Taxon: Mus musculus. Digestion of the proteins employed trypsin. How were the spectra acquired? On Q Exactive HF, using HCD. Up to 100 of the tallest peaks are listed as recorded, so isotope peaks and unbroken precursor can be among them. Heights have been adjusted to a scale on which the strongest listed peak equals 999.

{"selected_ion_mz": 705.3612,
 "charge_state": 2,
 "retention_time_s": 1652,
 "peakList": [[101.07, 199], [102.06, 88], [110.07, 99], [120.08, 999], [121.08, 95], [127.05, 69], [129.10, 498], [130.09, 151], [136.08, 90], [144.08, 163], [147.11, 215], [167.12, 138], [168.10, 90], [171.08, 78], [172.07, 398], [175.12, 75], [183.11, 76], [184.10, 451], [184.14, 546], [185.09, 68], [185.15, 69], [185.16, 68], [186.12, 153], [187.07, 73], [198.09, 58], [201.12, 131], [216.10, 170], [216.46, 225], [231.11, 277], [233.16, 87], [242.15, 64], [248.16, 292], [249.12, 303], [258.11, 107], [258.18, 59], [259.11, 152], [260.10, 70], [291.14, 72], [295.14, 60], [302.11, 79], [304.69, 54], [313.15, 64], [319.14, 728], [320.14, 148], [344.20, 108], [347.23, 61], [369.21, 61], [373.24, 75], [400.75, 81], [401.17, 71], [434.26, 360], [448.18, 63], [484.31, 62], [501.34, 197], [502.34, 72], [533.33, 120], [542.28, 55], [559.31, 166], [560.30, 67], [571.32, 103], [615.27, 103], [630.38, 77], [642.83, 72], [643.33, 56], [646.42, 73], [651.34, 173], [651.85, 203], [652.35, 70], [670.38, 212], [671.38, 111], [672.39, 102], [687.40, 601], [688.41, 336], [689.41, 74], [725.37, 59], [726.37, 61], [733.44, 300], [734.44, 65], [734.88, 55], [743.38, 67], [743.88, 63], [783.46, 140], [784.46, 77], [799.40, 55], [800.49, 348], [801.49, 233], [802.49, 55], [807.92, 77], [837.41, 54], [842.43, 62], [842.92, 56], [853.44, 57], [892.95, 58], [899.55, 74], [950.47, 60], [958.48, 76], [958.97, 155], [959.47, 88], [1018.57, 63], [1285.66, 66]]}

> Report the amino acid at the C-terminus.
Lysine, K.

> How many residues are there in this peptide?
12 amino acid residues.

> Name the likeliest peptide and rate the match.
EFDGK(succ)SLVSVTK 0.99

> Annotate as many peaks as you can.
102.06 a1; 120.08 immonium F; 121.08 immonium F 13C; 129.10 y1-H2O; 130.09 y1-NH3; 147.11 y1; 248.16 y2; 249.12 a2; 259.11 b2-H2O; 347.23 y3; 401.17 int. DGK(succ); 434.26 y4; 533.33 y5; 646.42 y6; 733.44 y7; 1018.57 y9